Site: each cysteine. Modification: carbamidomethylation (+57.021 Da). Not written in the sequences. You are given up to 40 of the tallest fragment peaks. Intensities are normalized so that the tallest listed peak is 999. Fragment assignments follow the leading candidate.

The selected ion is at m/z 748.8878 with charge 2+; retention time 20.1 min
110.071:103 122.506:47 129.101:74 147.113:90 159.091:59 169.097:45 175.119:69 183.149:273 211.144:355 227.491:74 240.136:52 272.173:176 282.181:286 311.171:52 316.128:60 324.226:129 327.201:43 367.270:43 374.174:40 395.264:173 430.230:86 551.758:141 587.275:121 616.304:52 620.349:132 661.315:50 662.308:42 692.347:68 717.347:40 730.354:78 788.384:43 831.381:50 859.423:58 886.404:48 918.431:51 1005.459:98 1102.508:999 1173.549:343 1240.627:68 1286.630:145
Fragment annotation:
ion	m/z
y_1	175.119
y_2	272.173
y_6	616.304
y_9	918.431
y_10	1005.459
y_11	1102.508
y_11 2+	551.758
y_12	1173.549
y_12 2+	587.275
y_13	1286.630
y_14 2+	692.347
b_2	211.144
b_3	324.226
b_4	395.264
a_2	183.149
a_4	367.270
internal AP	169.097
internal PIA	282.181
Proposed sequence: LPIAPSSSQGGTEPR
Confidence: very high
PTMs: none
Elemental formula: C63H105N19O23
Monoisotopic mass: 1495.7631 Da
Precursor error: -1.4 ppm
Intensity explained: 72%
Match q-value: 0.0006
Source protein: sn-1-specific diacylglycerol lipase ABHD11 (ABHD11, Q3SZ73)
Position in protein: 25-39
Measured neutral mass: 1495.761 Da

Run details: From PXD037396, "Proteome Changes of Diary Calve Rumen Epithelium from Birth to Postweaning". The sample was prepared from Bos taurus. Sample conditions: strain: Holstein; material: rumen epithelium. The proteins had been digested by trypsin. Which instrument and fragmentation? Q Exactive HF and HCD.